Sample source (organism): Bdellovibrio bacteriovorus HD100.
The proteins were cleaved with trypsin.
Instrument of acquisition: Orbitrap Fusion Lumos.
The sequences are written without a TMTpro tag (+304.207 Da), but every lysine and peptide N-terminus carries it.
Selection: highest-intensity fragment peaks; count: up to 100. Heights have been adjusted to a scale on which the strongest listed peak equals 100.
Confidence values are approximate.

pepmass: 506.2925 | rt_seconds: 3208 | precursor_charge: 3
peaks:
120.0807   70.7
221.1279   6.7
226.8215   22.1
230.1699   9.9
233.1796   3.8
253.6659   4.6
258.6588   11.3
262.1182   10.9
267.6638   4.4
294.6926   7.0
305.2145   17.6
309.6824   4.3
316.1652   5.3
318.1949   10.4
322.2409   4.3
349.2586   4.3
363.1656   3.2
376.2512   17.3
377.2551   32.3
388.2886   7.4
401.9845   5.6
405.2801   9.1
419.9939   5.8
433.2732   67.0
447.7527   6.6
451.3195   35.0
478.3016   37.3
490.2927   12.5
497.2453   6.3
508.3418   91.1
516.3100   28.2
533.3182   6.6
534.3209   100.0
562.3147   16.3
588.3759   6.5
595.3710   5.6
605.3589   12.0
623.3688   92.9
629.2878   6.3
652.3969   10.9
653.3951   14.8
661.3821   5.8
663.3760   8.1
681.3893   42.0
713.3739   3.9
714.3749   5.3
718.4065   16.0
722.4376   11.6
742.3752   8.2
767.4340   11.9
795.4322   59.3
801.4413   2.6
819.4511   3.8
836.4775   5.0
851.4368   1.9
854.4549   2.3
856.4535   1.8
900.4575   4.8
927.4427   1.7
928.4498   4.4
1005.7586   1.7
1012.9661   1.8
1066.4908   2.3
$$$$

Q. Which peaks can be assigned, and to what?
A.
- 120.0807: Imm-F
- 262.1182: internal GFG
- 305.2145: cleaved tag
- 376.2512: b1
- 405.2801: a2
- 433.2732: b2
- 451.3195: y1
- 508.3418: y2
- 595.3710: y3
- 652.3969: y4
- 661.3821: b4
- 718.4065: b5

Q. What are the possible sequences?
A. AGDIGFGSGK
Probability: 99%

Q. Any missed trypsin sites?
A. Zero.

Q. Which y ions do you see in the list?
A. y1, y2, y3 and y4.

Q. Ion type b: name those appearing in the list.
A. b1, b2, b4 and b5.